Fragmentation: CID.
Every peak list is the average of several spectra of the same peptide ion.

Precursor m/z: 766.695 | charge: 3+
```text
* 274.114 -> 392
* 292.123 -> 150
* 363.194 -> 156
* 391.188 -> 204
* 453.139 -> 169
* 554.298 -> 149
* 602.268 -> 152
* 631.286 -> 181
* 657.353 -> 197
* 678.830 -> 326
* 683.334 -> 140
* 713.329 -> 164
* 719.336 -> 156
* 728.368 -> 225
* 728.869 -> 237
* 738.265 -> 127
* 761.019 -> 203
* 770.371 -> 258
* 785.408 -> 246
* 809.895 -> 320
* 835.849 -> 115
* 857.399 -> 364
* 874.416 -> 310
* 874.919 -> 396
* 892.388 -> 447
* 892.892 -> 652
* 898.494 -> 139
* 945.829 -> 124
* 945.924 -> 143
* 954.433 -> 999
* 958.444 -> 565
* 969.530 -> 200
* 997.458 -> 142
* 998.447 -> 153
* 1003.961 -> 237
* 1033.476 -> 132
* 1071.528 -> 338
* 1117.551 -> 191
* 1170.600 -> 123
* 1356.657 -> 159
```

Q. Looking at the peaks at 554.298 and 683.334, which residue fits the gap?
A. The interval measures 129.036 and matches glutamate (E), residue mass 129.043.

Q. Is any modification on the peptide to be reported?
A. Yes, the peptide carries carbamidomethylation on C5.

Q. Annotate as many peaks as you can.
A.
554.298 → y(4)
683.334 → y(5) +E
770.371 → y(6) +S
857.399 → y(7) +S
958.444 → y(8) +T
1071.528 → y(9) +L
1170.600 → y(10) +V
1356.657 → y(12) +GE
678.830 → y(12)^2
728.368 → y(13)^2 +V
809.895 → y(14)^2 +Y
874.416 → y(15)^2 +E
954.433 → y(16)^2 +C[Carbamidomethyl]
1003.961 → y(17)^2 +V
292.123 → b(3) +GSF
391.188 → b(4) +V
945.924 → y(16)-17^2
274.114 → b(3)-18
363.194 → a(4)
761.019 → precursor-17^3
453.139 → C[Carbamidomethyl]EY internal
728.869 → y(13)^2+i
874.919 → y(15)^2+i

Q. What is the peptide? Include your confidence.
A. GSFVC[Carbamidomethyl]EYVGEVLTSSELHER
Match probability: 0.99
Other candidates: none

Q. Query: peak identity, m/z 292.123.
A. The peak at m/z 292.123 belongs to b(3), i.e. the first 3 residues (GSF), charge 1+.

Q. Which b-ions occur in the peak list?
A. b3 and b4.

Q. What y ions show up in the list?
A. y4, y5, y6, y7, y8, y9, y10, y12, y13, y14, y15, y16 and y17.